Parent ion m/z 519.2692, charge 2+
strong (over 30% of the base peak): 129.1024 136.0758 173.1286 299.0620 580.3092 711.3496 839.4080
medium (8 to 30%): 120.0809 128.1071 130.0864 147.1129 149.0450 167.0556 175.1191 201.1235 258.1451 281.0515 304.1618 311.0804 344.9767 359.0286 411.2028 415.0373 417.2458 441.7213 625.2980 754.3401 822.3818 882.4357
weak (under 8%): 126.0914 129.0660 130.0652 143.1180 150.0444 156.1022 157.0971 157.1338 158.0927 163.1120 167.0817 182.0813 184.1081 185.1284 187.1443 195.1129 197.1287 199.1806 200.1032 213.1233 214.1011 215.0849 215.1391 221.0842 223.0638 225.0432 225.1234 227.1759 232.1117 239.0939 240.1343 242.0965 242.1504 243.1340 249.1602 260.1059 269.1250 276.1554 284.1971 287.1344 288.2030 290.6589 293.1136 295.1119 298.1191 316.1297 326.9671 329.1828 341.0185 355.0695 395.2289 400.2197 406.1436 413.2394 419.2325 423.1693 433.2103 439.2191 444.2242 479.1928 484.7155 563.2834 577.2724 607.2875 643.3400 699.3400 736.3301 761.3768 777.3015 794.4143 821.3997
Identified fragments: 147.1129 y1 +K | 276.1554 y2 +E | 439.2191 y3 +Y | 625.2980 y4 +W | 754.3401 y5 +E | 882.4357 y6 +K | 441.7213 y6++ | 156.1022 b1 +(+42.01)-I | 284.1971 b2 +K | 413.2394 b3 +E | 129.1024 y1-H2O | 130.0864 y1-NH3 | 258.1451 y2-H2O | 607.2875 y4-H2O | 736.3301 y5-H2O | 433.2103 y6-NH3++ | 395.2289 b3-H2O | 128.1071 a1 | 136.0758 imm(Y)
Candidate: (+42.01)-IKEWYEK [highly likely]
Precursor error: +0.9 ppm
Explained intensity: 23%
Bonds covered: 6 of 6
From protein: Keratin, type I cytoskeletal 10 (KRT10, P13645)
Protein positions: 178-184
Neutral mass: 1036.524 Da
Stretches of unproven order: none

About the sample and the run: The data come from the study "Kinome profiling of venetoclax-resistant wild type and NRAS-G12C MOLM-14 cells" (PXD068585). Sample from Homo sapiens. Digestion: trypsin. Recorded with HCD fragmentation (instrument: Q Exactive HF).